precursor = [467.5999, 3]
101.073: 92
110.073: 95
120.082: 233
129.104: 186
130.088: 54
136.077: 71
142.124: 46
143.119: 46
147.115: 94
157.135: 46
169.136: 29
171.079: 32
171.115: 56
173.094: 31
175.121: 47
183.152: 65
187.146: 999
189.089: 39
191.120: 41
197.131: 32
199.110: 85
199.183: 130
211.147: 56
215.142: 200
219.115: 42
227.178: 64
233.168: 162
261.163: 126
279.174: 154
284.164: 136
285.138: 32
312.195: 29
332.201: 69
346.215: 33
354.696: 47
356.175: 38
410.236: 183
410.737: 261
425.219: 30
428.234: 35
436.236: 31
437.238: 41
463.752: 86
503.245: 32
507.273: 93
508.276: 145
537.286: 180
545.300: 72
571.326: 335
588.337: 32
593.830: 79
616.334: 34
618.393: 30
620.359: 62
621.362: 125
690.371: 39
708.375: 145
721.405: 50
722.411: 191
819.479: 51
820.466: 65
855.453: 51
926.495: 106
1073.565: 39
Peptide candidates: {"TIIFAFHPQAQK": "99%"}
Mods: none
Calculated monoisotopic mass: 1399.7612 Da
Mass error: +11.9 ppm
Intensity explained: 59%
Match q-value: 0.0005
From protein: Aldehyde-alcohol dehydrogenase (adhE, A0AB35G039)
Position in protein: 154-165
Organism: Leuconostoc gelidum
Fragment matches:
147.115 → y1
346.215 → y3
571.326 → y5
354.696 → y6^2
855.453 → y7
428.234 → y7^2
926.495 → y8
463.752 → y8^2
1073.565 → y9
537.286 → y9^2
593.830 → y10^2
215.142 → b2
129.104 → y1-H2O
130.088 → y1-NH3
197.131 → b2-H2O
187.146 → a2
191.120 → int FA-CO
199.183 → int II-CO
219.115 → int FA
227.178 → int II
233.168 → int IF-CO
261.163 → int IF
285.138 → int FH
332.201 → int IFA
356.175 → int AFH
425.219 → int PQAQ
503.245 → int FAFH
101.073 → Q immonium
110.073 → H immonium
120.082 → F immonium

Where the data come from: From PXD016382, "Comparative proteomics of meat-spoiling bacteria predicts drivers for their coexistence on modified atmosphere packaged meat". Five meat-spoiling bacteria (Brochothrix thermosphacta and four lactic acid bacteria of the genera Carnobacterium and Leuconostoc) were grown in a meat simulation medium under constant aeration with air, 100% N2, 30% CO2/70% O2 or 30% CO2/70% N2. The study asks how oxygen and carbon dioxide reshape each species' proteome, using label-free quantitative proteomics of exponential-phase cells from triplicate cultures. Sample conditions: material: bacterial cells; medium: meat simulation medium; time: exponential growth phase. Digestion was done with trypsin. Instrument: Q Exactive HF-X (fragmentation by HCD).